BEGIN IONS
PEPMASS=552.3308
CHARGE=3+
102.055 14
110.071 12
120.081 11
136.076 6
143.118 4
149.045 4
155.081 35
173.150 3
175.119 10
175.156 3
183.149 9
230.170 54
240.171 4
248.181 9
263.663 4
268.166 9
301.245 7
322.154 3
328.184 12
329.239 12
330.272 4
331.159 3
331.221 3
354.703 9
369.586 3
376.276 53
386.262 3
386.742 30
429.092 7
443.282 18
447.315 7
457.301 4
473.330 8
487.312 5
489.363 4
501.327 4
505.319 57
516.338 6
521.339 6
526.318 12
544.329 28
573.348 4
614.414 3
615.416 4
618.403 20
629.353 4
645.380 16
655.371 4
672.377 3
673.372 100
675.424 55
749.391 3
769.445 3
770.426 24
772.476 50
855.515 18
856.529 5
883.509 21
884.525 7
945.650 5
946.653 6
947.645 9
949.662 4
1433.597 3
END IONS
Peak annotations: y1 = 376.276, y2 = 505.319, y3 = 618.403, y4 = 675.424, y5 = 772.476, y5^2+ = 386.742, b1 = 329.239, b2 = 443.282, b3 = 544.329, b4 = 673.372, b5 = 770.426, b6 = 883.509, y2-H2O = 487.312, b3-H2O = 526.318, a1 = 301.245, a3 = 516.338, a4 = 645.380, a6 = 855.515, PG internal = 155.081, LPG internal = 268.166, imm E = 102.055, cleaved tag = 230.170
Peptide: [+229.1629]-VNTEPLPGIEK[+229.1629]
Certainty: 0.99
Modified residues: a TMT 6/10/11-plex tag on the N-terminus and a TMT 6/10/11-plex tag on K11 | Calculated monoisotopic mass: 1653.9707 Da | Precursor error: -0.1 ppm | Backbone bonds with an ion: 10 of 10 | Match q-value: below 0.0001 | Neutral mass: 1653.971 Da | Order taken from the database: none

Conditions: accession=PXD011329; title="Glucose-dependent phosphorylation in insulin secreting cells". This sample is of Rattus norvegicus origin. Experimental condition: strain: INS-1E; material: cell lysate; medium: Krebs-Ringer bicarbonate HEPES buffer; multiplexed conditions: high glucose 16.7 mM and low glucose 2.5 mM at 5, 30 and 60 min. The digestion used trypsin. Source instrument: LTQ Orbitrap Elite.